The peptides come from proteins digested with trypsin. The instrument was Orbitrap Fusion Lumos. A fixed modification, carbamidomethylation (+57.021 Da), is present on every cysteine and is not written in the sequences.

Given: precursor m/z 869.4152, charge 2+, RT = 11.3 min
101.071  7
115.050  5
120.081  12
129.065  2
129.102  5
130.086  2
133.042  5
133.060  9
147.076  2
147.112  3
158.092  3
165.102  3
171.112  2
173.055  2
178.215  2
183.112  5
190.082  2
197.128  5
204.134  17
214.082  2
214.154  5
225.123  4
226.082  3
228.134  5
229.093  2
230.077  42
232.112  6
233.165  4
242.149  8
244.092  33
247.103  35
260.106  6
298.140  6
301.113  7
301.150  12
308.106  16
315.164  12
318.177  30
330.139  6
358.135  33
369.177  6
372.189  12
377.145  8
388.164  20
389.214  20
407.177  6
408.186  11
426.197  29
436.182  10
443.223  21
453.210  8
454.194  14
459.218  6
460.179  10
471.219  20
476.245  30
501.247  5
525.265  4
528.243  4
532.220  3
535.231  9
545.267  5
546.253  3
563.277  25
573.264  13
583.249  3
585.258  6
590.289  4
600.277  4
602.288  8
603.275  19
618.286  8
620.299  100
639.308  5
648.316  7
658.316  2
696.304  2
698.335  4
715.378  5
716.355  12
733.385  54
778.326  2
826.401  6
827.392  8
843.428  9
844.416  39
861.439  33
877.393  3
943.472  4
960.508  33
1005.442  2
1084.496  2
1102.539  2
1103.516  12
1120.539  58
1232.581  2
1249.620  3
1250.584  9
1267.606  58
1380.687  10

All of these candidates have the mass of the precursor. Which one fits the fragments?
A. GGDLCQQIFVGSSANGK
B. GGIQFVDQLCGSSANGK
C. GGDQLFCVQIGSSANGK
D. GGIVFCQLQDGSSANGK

Answer: C

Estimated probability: 99%
Matched peaks: 147.112 = y1; 204.134 = y2; 318.177 = y3; 389.214 = y4; 476.245 = y5; 563.277 = y6; 620.299 = y7; 733.385 = y8; 861.439 = y9; 960.508 = y10; 1120.539 = y11; 1267.606 = y12; 1380.687 = y13; 115.050 = b2; 230.077 = b3; 358.135 = b4; 471.219 = b5; 618.286 = b6; 877.393 = b8; 1005.442 = b9; 129.102 = y1-H2O; 130.086 = y1-NH3; 301.150 = y3-NH3; 372.189 = y4-NH3; 459.218 = y5-NH3; 545.267 = y6-H2O; 546.253 = y6-NH3; 602.288 = y7-H2O; 603.275 = y7-NH3; 715.378 = y8-H2O; 716.355 = y8-NH3; 843.428 = y9-H2O; 844.416 = y9-NH3; 1102.539 = y11-H2O; 1103.516 = y11-NH3; 1250.584 = y12-NH3; 453.210 = b5-H2O; 454.194 = b5-NH3; 600.277 = b6-H2O; 330.139 = a4; 443.223 = a5; 590.289 = a6; 171.112 = int. IG; 173.055 = int. GD; 214.154 = int. QL-CO; 228.134 = int. VQ; 232.112 = int. CV-CO; 242.149 = int. QL; 244.092 = int. DQ; 260.106 = int. CV; 301.113 = int. GDQ; 308.106 = int. FC; 388.164 = int. CVQ; 407.177 = int. FCV; 501.247 = int. CVQI; 535.231 = int. FCVQ; 101.071 = imm. Q; 120.081 = imm. F; 133.042 = imm. C(cam)